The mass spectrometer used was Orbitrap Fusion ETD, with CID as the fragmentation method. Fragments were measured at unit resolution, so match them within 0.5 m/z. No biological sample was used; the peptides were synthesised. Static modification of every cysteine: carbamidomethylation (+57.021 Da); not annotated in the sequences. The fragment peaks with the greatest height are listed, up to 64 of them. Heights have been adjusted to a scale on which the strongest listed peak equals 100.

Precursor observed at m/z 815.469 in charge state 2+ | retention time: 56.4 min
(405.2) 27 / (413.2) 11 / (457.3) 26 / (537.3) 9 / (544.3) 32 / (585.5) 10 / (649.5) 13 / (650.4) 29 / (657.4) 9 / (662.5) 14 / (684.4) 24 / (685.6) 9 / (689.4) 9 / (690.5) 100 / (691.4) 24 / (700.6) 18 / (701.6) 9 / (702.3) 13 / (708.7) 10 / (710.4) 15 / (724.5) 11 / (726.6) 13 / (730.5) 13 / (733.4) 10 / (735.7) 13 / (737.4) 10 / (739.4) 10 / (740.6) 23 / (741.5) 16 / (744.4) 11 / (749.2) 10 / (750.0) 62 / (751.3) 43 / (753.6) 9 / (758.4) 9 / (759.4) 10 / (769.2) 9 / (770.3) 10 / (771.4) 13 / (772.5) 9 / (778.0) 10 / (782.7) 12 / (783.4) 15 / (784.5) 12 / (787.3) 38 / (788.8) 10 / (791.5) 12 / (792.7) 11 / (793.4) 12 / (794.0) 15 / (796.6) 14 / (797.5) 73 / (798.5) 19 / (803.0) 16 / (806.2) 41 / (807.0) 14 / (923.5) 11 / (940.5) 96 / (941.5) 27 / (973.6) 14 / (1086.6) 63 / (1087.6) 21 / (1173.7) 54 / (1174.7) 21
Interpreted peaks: [(457.3, "y4"), (544.3, "y5"), (657.4, "y6"), (940.5, "y8"), (690.5, "b6"), (787.3, "b7"), (973.6, "b8"), (1086.6, "b9"), (1173.7, "b10"), (750.0, "b13 2+"), (806.2, "precursor-H2O 2+"), (691.4, "b6 M+1"), (941.5, "y8 M+1"), (1087.6, "b9 M+1"), (1174.7, "b10 M+1")]
Plausible peptides:
1) YSVKVLPWLSPEVL (confidence 99%)
Modified residues: none
Elemental formula: C80H124N16O20
Share of listed intensity explained: 46%
Cleavages seen: 6 of 13
Stretches of unproven order: Y1-L6, P11-V13